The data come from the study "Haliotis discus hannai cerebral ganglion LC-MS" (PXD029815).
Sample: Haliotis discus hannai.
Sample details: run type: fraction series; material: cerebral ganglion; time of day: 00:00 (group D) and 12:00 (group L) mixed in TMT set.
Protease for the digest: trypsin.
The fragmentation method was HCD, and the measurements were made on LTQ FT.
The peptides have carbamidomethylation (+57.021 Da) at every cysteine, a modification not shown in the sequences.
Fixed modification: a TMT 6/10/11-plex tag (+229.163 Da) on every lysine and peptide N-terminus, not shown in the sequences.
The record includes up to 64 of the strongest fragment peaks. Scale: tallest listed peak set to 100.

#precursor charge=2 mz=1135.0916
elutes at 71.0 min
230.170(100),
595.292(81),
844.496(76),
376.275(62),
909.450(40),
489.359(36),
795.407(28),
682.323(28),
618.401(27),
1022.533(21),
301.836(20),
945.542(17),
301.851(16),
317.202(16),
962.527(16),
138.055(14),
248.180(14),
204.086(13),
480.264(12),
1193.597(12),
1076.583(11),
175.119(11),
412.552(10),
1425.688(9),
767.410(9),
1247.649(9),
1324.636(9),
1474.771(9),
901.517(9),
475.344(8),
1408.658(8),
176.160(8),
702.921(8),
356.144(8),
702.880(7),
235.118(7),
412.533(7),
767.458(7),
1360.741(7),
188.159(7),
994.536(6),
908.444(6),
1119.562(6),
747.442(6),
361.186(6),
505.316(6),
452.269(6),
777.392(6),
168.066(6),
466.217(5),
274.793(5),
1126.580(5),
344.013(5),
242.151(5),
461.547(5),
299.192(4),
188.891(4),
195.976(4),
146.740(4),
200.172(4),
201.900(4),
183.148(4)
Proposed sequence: SYDSLNLNGMTPEELK, confident
PTMs: only the fixed ones; Formula: C93[13C]8H163N21[15N]2O33S; Monoisotopic mass: 2268.1713 Da; Bond coverage: 14 of 15; From protein: Hemocyanin type 1 (A0A7R6RYX0); Measured neutral mass: 2268.169 Da; Specificity: one end was not made by the enzyme
Matched peaks: [(230.170, "intact tag"), (595.292, "b3+"), (844.496, "y5+"), (376.275, "y1+"), (909.450, "b6+"), (489.359, "y2+"), (795.407, "b5+"), (682.323, "b4+"), (618.401, "y3+"), (1022.533, "b7+"), (945.542, "y6+"), (317.202, "b1+"), (480.264, "b2+"), (1193.597, "b9+"), (1076.583, "y7+"), (1425.688, "b11+"), (767.410, "a5+"), (1247.649, "y9+"), (1324.636, "b10+"), (1474.771, "y11+"), (1408.658, "b11-NH3+"), (356.144, "internal-PEE"), (1360.741, "y10+"), (994.536, "a7+"), (747.442, "y4+"), (452.269, "a2+"), (777.392, "b5-H2O+"), (1126.580, "precursor-NH3++")]